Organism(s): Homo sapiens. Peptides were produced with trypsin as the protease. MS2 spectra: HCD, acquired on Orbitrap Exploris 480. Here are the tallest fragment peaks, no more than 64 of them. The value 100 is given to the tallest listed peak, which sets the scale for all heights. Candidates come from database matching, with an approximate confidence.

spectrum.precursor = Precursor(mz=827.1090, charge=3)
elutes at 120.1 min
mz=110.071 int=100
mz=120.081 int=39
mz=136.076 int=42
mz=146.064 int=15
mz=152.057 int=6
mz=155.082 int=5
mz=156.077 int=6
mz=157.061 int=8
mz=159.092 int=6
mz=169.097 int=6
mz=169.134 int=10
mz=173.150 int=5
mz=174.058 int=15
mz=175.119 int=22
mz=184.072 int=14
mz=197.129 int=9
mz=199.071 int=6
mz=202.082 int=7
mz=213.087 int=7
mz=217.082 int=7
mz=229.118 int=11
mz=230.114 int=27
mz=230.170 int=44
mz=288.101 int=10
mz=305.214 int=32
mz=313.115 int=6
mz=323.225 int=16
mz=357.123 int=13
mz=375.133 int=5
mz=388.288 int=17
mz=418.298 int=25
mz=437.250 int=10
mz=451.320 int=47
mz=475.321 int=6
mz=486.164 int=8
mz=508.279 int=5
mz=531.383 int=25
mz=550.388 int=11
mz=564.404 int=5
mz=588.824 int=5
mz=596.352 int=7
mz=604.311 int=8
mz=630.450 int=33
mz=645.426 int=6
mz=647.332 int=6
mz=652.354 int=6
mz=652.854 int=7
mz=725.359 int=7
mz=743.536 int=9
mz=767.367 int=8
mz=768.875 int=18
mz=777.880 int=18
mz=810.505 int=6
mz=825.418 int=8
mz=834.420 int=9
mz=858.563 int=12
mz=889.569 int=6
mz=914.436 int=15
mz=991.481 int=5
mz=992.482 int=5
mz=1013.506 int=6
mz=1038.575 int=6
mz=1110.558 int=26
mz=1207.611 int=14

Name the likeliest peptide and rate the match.
[TMTpro]-ILVIDANDNPPVFSQDVYR
Reliability: 0.99

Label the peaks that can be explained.
120.08 (imm F), 136.08 (imm Y), 175.12 (y1), 305.21 (tag ion), 418.30 (b1), 437.25 (y3), 531.38 (b2), 604.31 (y10++), 630.45 (b3), 743.54 (b4), 767.37 (y6), 858.56 (b5), 914.44 (y7), 1013.51 (y8), 1110.56 (y9), 1207.61 (y10)

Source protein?
Protocadherin gamma-B7 (PCDHGB7, Q9Y5F8), residues 230 to 248.

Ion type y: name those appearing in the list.
y1, y3, y6, y7, y8, y9 and y10.

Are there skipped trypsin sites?
It has none.

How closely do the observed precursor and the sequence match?
Calc. m/z 827.1099, error -1.1 ppm.